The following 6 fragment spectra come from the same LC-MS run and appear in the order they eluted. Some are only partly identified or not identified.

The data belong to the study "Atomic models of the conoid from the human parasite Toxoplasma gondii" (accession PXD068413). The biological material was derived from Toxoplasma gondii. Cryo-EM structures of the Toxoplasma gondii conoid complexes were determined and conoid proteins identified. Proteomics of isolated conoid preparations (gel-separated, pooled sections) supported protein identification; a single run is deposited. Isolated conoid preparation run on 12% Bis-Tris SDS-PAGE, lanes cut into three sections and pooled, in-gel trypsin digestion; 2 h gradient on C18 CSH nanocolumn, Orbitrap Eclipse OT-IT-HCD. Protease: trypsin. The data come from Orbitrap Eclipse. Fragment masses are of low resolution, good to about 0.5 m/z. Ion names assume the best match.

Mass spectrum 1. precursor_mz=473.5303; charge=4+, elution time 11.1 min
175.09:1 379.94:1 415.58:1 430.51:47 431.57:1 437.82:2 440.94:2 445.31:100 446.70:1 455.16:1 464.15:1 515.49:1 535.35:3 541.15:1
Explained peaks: no assignments
Proposed sequence: unknown

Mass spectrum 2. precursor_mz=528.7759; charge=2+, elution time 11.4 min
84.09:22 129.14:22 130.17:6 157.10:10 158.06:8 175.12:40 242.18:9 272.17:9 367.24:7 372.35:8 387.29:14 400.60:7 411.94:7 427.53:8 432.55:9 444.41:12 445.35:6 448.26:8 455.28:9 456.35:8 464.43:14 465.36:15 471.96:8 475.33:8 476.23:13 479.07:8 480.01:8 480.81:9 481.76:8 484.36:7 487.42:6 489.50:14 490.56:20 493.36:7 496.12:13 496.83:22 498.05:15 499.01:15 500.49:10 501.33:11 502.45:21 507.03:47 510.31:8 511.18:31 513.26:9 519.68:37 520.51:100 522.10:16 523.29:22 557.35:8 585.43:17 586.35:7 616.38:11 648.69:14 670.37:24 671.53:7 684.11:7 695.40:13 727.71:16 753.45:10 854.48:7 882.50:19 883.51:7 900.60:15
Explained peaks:
- 129.14: a_1
- 157.10: y_1-H2O
- 175.12: y_1
- 387.29: b_3
- 400.60: y_7(2+)
- 455.28: y_4-NH3
- 484.36: b_4
- 519.68: p-H2O(2+)
- 585.43: b_5
- 586.35: b_5 iso1
- 670.37: y_6
- 671.53: y_6 iso1
- 753.45: b_7
- 854.48: a_8
- 882.50: b_8
- 900.60: y_8
Proposed sequence: RTEPTPAER, 95%
PTMs: none
Protein match: Uncharacterized protein (TGME49_287220, S8GQZ4)
Residues whose order the peaks leave open: P6-A7

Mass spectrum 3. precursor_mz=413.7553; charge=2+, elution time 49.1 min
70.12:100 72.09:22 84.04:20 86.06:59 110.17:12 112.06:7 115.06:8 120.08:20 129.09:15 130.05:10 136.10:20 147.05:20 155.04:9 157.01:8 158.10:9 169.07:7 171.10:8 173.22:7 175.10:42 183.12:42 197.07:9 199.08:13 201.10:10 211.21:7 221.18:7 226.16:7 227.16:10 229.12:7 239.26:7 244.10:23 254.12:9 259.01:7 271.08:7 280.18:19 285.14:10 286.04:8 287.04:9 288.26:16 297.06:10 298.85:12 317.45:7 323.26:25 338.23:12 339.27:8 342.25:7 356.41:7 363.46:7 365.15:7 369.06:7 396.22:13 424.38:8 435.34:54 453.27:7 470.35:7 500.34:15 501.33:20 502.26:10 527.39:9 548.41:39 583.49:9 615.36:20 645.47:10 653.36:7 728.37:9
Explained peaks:
- 70.12: imm(P)
- 129.09: y_1-H2O
- 147.05: y_1
- 201.10: a_2
- 211.21: b_2-H2O
- 226.16: y_2-H2O
- 229.12: b_2
- 244.10: y_2
- 583.49: b_5
Proposed sequence: LDQLLPK, 50%

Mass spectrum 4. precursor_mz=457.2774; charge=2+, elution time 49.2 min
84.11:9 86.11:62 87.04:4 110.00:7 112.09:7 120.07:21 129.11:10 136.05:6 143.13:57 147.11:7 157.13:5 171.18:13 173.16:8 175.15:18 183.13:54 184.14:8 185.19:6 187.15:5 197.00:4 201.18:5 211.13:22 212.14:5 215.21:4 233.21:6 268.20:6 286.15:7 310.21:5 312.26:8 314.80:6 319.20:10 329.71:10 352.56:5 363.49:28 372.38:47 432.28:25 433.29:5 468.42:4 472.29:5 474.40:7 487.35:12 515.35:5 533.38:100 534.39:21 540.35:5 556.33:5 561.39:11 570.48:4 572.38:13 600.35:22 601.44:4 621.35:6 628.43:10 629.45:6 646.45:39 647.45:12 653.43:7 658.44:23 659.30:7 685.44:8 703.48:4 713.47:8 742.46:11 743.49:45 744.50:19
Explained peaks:
- 86.11: imm(L/I)
- 143.13: a_2
- 157.13: y_1-H2O
- 171.18: b_2
- 175.15: y_1
- 215.21: y_2-NH3
- 268.20: b_3
- 319.20: y_3
- 372.38: y_7(2+)
- 432.28: y_4
- 433.29: y_4 iso1
- 515.35: y_5-H2O
- 533.38: y_5
- 534.39: y_5 iso1
- 628.43: y_6-H2O
- 646.45: y_6
- 647.45: y_6 iso1
- 743.49: y_7
- 744.50: y_7 iso1
Proposed sequence: GLPLTLSGR, 95%
PTMs: none
Protein match: Uncharacterized protein (TGME49_284620, S8FB83)
Residues whose order the peaks leave open: G1-L2, S7-G8

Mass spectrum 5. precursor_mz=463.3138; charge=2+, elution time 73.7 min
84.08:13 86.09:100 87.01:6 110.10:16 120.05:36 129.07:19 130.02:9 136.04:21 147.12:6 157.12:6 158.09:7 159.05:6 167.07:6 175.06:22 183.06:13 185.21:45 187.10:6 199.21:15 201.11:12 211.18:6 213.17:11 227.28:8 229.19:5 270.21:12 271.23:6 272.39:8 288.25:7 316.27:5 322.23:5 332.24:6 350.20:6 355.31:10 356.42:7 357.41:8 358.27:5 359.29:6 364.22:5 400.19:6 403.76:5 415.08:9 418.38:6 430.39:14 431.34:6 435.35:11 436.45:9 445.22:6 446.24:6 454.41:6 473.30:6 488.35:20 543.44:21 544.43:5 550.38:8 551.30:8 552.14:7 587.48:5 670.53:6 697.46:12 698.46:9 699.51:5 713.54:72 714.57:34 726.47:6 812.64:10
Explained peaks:
- 157.12: y_1-H2O
- 158.09: y_1-NH3
- 175.06: y_1
- 185.21: a_2
- 213.17: b_2
- 229.19: y_2-NH3
- 270.21: b_3
- 272.39: y_5(2+)
- 355.31: a_4
- 357.41: y_7(2+)
- 359.29: y_3
- 430.39: y_4
- 454.41: p-H2O(2+)
- 543.44: y_5
- 544.43: y_5 iso1
- 713.54: y_7
- 714.57: y_7 iso1
- 812.64: y_8
Proposed sequence: LVGLLALAR, 95%
PTMs: none
Protein match: ACR, protein COG1678 (TGME49_293330, A0A125YZF8)
Residues whose order the peaks leave open: L7-A8

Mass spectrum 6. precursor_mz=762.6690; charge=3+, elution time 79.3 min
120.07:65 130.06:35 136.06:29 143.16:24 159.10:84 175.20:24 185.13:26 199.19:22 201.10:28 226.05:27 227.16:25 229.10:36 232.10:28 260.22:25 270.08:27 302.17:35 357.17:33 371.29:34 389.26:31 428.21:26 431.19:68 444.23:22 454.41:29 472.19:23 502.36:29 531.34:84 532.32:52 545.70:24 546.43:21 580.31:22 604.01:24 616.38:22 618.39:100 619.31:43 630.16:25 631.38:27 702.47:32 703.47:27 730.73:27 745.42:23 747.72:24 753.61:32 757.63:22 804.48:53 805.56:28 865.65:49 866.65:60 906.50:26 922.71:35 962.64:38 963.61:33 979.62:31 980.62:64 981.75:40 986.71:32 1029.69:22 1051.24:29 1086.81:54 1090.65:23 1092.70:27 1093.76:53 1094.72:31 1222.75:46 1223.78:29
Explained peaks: no assignments
Proposed sequence: no peptide assigned